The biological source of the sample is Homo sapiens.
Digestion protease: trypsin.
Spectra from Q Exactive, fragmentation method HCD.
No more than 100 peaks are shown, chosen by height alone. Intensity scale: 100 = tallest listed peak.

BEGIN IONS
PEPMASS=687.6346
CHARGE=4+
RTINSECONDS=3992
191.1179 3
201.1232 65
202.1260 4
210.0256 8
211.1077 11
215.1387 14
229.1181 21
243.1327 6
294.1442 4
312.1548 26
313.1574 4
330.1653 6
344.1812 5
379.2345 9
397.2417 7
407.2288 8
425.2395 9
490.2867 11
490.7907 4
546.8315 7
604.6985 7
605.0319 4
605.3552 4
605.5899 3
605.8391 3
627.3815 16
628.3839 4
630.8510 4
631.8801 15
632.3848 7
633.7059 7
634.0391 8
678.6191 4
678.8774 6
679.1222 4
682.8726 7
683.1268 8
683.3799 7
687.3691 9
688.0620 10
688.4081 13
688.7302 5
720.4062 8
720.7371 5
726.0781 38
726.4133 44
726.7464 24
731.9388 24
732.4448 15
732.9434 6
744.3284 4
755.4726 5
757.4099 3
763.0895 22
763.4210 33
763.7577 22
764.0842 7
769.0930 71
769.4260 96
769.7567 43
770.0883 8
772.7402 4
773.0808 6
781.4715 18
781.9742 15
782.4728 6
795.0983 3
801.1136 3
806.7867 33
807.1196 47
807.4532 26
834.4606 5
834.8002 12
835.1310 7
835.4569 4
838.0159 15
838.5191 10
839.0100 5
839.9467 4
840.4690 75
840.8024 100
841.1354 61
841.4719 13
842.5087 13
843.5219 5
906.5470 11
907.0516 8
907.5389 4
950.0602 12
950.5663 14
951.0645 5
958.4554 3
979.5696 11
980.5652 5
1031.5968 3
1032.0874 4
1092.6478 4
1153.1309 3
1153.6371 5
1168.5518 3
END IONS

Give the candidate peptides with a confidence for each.
1. EVTLENYSHLVSLGILHSKPELIR, 99%

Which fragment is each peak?
m/z 627.3815: y5
m/z 755.4726: y6
m/z 842.5087: y7
m/z 979.5696: y8
m/z 490.2867: y8(2+)
m/z 1092.6478: y9
m/z 546.8315: y9(2+)
m/z 631.8801: y11(2+)
m/z 731.9388: y13(2+)
m/z 781.4715: y14(2+)
m/z 838.0159: y15(2+)
m/z 906.5470: y16(2+)
m/z 604.6985: y16(3+)
m/z 950.0602: y17(2+)
m/z 633.7059: y17(3+)
m/z 1031.5968: y18(2+)
m/z 726.0781: y19(3+)
m/z 1153.1309: y20(2+)
m/z 769.0930: y20(3+)
m/z 806.7867: y21(3+)
m/z 840.4690: y22(3+)
m/z 229.1181: b2
m/z 330.1653: b3
m/z 211.1077: b2-H2O
m/z 312.1548: b3-H2O
m/z 425.2395: b4-H2O
m/z 1168.5518: b10-H2O
m/z 201.1232: a2
m/z 683.1268: prec-H2O(4+)
m/z 683.3799: prec-NH3(4+)
m/z 215.1387: TL internal
m/z 243.1327: LE internal
m/z 344.1812: TLE internal
m/z 202.1260: a2 M+1
m/z 313.1574: b3-H2O M+1
m/z 490.7907: y8(2+) M+1
m/z 605.0319: y16(3+) M+1
m/z 628.3839: y5 M+1
m/z 632.3848: y11(2+) M+1
m/z 634.0391: y17(3+) M+1
m/z 726.4133: y19(3+) M+1
m/z 726.7464: y19(3+) M+2
m/z 732.4448: y13(2+) M+1
m/z 732.9434: y13(2+) M+2
m/z 769.4260: y20(3+) M+1
m/z 769.7567: y20(3+) M+2
m/z 770.0883: y20(3+) M+3
m/z 781.9742: y14(2+) M+1
m/z 782.4728: y14(2+) M+2
m/z 807.1196: y21(3+) M+1
m/z 807.4532: y21(3+) M+2
m/z 838.5191: y15(2+) M+1
m/z 840.8024: y22(3+) M+1
m/z 841.1354: y22(3+) M+2
m/z 841.4719: y22(3+) M+3
m/z 907.0516: y16(2+) M+1
m/z 950.5663: y17(2+) M+1
m/z 951.0645: y17(2+) M+2
m/z 980.5652: y8 M+1
m/z 1153.6371: y20(2+) M+1

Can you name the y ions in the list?
y5, y6, y7, y8, y9, y11, y13, y14, y15, y16, y17, y18, y19, y20, y21 and y22.

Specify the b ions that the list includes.
b2 and b3.